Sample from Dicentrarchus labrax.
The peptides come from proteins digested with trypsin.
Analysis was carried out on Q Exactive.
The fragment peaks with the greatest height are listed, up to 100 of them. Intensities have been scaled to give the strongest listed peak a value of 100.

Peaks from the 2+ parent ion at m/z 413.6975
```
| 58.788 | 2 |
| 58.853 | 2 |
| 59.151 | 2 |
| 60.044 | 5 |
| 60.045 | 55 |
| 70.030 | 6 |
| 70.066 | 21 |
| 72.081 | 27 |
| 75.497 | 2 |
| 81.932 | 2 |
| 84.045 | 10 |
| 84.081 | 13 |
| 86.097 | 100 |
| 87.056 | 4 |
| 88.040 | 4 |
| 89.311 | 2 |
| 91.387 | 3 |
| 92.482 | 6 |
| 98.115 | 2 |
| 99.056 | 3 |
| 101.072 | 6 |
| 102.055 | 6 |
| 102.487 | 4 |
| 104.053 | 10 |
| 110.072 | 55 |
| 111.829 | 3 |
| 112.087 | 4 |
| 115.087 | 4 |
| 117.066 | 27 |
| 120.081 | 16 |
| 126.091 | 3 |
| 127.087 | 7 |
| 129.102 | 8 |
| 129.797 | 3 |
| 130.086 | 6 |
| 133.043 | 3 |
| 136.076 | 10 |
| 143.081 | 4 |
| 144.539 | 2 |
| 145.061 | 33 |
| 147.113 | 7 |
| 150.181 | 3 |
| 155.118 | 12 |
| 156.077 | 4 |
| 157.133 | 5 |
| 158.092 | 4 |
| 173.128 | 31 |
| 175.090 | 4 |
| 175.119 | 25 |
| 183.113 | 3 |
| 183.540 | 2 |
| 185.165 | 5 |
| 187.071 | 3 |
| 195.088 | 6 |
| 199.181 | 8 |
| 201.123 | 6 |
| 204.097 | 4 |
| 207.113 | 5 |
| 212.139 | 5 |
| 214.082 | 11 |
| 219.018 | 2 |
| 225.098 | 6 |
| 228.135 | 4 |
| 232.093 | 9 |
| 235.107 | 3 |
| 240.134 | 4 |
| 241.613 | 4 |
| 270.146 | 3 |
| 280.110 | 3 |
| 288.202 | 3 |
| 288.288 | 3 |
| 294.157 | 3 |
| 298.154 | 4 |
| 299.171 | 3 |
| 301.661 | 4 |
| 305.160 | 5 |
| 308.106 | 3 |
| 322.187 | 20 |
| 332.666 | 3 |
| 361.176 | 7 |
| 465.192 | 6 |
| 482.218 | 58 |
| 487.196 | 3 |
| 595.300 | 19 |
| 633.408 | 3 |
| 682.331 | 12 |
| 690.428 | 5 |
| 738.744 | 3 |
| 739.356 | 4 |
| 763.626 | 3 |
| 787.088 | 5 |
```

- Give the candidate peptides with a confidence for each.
  SGSLC[+57.0215]FR
Estimated confidence: high
Alternative assignments: none

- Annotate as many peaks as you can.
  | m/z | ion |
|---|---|
| 60.044 | a(1) |
| 86.097 | Imm-L/I |
| 112.087 | Imm-R-17 |
| 117.066 | a(2) |
| 120.081 | Imm-F |
| 133.043 | Imm-C(cam) |
| 145.061 | b(2) |
| 158.092 | y(1)-17 |
| 173.128 | internal SL-28 |
| 175.119 | y(1) |
| 183.113 | internal SL-18 |
| 201.123 | internal SL |
| 204.097 | a(3) |
| 214.082 | b(3)-18 |
| 232.093 | b(3) |
| 280.110 | internal C[+57.0215]F-28 |
| 298.154 | y(4)^2 |
| 305.160 | y(2)-17 |
| 308.106 | internal C[+57.0215]F |
| 322.187 | y(2) |
| 332.666 | y(5)-18^2 |
| 361.176 | y(6)-18^2 |
| 465.192 | y(3)-17 |
| 482.218 | y(3) |
| 487.196 | b(5)-18 |
| 595.300 | y(4) |
| 682.331 | y(5) |
| 739.356 | y(6) |

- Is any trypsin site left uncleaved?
  It has none.

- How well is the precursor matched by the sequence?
  By calculation the m/z is 413.6974, which means an error of +0.2 ppm.

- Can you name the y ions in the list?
  y1, y2, y3, y4, y5 and y6.

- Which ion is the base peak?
  Ion Imm-L/I is the peak at m/z 86.097: the immonium ion of leucine or isoleucine.